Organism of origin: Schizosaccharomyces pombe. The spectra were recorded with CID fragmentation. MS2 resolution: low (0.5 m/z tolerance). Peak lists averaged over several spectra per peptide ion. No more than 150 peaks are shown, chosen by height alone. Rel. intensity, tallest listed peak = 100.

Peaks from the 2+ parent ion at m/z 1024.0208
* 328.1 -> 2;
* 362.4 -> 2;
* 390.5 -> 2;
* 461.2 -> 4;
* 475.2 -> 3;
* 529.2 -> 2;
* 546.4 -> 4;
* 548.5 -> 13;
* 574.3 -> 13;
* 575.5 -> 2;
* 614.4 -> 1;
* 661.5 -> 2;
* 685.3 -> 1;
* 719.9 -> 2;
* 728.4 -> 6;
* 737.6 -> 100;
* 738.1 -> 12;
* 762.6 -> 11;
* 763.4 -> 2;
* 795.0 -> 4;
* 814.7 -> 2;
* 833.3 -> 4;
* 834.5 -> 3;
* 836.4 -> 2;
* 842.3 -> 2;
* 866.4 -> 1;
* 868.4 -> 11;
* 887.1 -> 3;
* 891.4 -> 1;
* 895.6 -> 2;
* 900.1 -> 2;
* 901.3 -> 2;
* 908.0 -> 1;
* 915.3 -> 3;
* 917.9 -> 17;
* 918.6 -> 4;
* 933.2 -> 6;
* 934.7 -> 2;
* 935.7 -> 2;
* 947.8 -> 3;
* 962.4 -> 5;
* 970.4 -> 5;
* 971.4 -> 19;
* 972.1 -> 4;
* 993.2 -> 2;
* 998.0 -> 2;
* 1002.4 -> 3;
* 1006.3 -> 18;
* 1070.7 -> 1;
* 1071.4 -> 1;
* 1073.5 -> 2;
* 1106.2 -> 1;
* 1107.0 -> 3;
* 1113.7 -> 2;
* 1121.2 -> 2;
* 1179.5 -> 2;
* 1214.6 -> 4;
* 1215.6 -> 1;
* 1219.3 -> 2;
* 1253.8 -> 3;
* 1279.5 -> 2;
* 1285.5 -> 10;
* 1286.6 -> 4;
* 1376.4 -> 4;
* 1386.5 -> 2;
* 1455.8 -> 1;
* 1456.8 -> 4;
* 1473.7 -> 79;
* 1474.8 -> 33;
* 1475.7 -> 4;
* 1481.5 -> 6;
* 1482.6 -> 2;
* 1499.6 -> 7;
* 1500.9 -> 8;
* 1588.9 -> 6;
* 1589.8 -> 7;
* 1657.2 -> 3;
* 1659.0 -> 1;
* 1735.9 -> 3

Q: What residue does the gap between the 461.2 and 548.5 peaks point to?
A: Gap of 87.3 observed, consistent with residue mass 87.0 for serine (S).

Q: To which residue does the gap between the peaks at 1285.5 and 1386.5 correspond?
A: Gap 101.0: threonine (T), residue mass 101.0.

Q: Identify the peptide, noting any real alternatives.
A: {"VLVFDPPDETTATLSATNR": 0.99}

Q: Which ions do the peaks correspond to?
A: 461.2 y4, 546.4 a5, 548.5 y5, 574.3 b5, 661.5 y6, 737.6 y14++, 762.6 y7, 763.4 y7 M+1, 795.0 y15++, 833.3 y8, 868.4 y16++, 917.9 y17++, 1113.7 b10, 1214.6 b11, 1215.6 b11 M+1, 1285.5 b12, 1286.6 b12 M+1, 1386.5 b13, 1456.8 y14-NH3, 1473.7 y14, 1474.8 y14 M+1, 1499.6 b14, 1588.9 y15, 1589.8 y15 M+1, 1735.9 y16

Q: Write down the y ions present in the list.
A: y4, y5, y6, y7, y8, y14, y15, y16 and y17.

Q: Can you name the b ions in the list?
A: b5, b10, b11, b12, b13 and b14.

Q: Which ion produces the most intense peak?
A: The m/z 737.6 peak is y14++, meaning the last 14 residues (PPDETTATLSATNR), charge 2+.

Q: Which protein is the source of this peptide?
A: Kinesin-like protein 5 (klp5, O14343), residues 59 to 77.